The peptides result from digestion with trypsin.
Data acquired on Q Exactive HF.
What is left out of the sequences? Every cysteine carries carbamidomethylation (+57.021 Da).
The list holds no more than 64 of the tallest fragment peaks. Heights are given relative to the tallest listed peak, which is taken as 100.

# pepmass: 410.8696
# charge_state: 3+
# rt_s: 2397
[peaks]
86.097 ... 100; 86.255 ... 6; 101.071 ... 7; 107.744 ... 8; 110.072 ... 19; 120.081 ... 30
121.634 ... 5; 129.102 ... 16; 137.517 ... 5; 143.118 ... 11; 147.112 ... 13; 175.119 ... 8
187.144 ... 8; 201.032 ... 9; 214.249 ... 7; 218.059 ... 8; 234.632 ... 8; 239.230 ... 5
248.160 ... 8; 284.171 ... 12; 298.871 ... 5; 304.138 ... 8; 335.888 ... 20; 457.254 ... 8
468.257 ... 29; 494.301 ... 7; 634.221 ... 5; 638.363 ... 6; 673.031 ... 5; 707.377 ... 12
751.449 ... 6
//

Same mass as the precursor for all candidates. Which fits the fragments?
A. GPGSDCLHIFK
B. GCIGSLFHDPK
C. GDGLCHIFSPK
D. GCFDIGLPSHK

Pick D, GCFDIGLPSHK.

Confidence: 99%
Identified fragments: 86.097 [Imm-L/I], 120.081 [Imm-F], 468.257 [y4], 110.072 [Imm-H], 129.102 [y1-H2O], 147.112 [y1], 284.171 [y2], 234.632 [y4^2+], 218.059 [b2], 751.449 [y7], 638.363 [y6]